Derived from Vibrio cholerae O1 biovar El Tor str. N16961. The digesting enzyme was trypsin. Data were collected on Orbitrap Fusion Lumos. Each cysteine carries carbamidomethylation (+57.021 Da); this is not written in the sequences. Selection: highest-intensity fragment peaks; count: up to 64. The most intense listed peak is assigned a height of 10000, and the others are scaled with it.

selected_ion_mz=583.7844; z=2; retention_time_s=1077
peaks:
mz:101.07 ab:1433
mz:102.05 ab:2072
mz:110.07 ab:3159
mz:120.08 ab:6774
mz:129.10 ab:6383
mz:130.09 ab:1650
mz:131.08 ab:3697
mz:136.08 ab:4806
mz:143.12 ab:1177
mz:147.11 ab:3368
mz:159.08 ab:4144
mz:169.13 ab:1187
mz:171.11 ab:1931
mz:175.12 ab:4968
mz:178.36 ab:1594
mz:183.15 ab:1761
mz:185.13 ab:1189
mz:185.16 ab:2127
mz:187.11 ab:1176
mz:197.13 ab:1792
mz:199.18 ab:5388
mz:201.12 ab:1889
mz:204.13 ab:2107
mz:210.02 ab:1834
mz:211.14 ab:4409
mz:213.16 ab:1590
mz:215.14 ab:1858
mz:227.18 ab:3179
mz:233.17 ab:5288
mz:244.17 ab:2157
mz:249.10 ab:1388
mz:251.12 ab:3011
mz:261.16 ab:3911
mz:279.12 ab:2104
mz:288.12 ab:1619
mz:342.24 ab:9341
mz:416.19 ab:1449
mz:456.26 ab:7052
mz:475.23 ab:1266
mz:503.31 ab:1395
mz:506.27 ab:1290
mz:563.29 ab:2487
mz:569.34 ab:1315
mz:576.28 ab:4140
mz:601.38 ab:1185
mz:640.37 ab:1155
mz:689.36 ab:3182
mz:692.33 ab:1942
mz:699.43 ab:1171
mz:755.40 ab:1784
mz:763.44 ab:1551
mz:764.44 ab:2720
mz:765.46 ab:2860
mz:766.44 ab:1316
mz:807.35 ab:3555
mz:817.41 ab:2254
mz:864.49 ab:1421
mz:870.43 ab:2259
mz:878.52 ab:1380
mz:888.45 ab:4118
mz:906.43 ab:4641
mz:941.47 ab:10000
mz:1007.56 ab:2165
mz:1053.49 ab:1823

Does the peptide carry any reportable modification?
None to report.

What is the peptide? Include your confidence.
MFAQITGENR (confidence 99%)

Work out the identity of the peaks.
101.07: Imm-Q
102.05: Imm-E
120.08: Imm-F
175.12: y1
251.12: a2
279.12: b2
475.23: y4
576.28: y5
689.36: y6
817.41: y7
888.45: y8

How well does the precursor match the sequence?
Error -0.6 ppm vs. calculated m/z 583.7848.

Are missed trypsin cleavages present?
No site was missed.

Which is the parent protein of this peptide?
GTP 3',8-cyclase (moaA, Q9KT81), residues 136 to 145.

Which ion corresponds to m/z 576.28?
The m/z 576.28 peak is y5, meaning the last 5 residues (TGENR), charge 1+.